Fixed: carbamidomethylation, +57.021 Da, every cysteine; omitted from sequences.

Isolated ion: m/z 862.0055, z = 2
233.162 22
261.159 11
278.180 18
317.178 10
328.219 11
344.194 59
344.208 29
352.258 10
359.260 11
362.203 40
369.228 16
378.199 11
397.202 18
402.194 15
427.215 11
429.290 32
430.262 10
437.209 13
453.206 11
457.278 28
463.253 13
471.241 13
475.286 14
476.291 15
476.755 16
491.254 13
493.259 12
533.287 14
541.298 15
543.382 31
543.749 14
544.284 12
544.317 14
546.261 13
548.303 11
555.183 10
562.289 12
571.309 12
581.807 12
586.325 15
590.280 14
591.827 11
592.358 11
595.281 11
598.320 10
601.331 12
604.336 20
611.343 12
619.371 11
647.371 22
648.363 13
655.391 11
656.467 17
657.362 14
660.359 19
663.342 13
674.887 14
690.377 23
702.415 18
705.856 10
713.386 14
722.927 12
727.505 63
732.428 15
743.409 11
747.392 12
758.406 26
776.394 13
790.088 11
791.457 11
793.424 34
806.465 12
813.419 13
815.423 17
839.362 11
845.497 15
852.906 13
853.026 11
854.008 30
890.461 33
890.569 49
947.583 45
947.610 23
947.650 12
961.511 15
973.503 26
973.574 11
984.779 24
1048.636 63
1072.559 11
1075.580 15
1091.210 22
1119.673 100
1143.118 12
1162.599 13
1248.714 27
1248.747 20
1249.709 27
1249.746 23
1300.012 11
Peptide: LFTLEATGYALLALVK
Match confidence: 99%
PTMs: none
Formula: C83H135N17O22
Precursor error: -0.2 ppm
Bonds covered: 11 of 15
Precursor neutral mass: 1721.996 Da
Marked peaks:
- y11, 1119.67
- y7, 727.51
- y10, 1048.64
- b3-H2O, 344.19
- y8, 890.57
- y9, 947.58
- b3, 362.20
- y5, 543.38
- b4-H2O, 457.28
- y12 iso1, 1249.71
- y12, 1248.71
- b7-H2O, 758.41
- a2, 233.16
- b5, 604.34
- b8-H2O, 815.42
- y6, 656.47
- b5-H2O, 586.33
- b4, 475.29
- b6-H2O, 657.36
- b11-H2O, 1162.60
- y14-H2O(2+), 722.93
- b2, 261.16
- y3, 359.26

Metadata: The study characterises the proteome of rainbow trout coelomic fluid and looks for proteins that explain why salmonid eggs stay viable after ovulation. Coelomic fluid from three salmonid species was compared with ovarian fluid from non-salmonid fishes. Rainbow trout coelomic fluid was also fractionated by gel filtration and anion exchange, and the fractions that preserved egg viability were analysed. Digestion enzyme: trypsin. The experiment used timsTOF Pro as its mass spectrometer.